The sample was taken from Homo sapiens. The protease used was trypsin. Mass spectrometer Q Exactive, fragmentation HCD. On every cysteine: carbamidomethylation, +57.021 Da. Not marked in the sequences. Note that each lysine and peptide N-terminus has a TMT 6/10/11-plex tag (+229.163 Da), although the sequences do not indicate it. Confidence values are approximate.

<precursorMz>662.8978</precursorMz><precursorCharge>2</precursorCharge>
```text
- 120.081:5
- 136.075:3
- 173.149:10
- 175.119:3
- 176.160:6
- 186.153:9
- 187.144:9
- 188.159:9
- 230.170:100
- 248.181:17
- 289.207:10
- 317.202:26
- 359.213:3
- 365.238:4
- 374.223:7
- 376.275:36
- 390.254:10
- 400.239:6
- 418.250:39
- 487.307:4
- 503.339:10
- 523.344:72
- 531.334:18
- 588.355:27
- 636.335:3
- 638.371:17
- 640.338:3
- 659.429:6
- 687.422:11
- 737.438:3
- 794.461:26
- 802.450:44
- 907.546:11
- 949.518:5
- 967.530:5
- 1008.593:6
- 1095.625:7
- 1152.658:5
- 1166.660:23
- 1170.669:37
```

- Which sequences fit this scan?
  STIGVDFK
How sure: 99%

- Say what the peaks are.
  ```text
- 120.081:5 imm F
- 136.075:3 ?
- 173.149:10 ?
- 175.119:3 ?
- 176.160:6 ?
- 186.153:9 ?
- 187.144:9 ?
- 188.159:9 ?
- 230.170:100 cleaved tag
- 248.181:17 ?
- 289.207:10 a1
- 317.202:26 b1
- 359.213:3 ?
- 365.238:4 ?
- 374.223:7 ?
- 376.275:36 y1
- 390.254:10 a2
- 400.239:6 b2-H2O
- 418.250:39 b2
- 487.307:4 ?
- 503.339:10 a3
- 523.344:72 y2
- 531.334:18 b3
- 588.355:27 b4
- 636.335:3 ?
- 638.371:17 y3
- 640.338:3 ?
- 659.429:6 a5
- 687.422:11 b5
- 737.438:3 y4
- 794.461:26 y5
- 802.450:44 b6
- 907.546:11 y6
- 949.518:5 b7
- 967.530:5 ?
- 1008.593:6 y7
- 1095.625:7 ?
- 1152.658:5 ?
- 1166.660:23 ?
- 1170.669:37 ?
```

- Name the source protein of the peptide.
  Ras-related protein Rab-1A (RAB1A, P62820), residues 42 to 49 (not unique: other genes encoding it, 3).